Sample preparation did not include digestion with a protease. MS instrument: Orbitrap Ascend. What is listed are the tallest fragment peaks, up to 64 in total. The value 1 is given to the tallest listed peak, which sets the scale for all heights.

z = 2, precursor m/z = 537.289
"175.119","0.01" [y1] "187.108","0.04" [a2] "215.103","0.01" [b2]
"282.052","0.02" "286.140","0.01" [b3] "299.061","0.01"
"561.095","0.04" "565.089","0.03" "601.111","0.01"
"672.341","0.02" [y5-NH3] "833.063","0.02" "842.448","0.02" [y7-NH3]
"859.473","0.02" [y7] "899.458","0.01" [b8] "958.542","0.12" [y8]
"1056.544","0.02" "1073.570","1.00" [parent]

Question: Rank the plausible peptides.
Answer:
#1 DVAVETQRR (high, 98%)

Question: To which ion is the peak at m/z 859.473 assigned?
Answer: m/z: 859.473 | Ion: y7 | Description: the last 7 residues (AVETQRR), charge 1+

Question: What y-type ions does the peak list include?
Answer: y1, y7 and y8.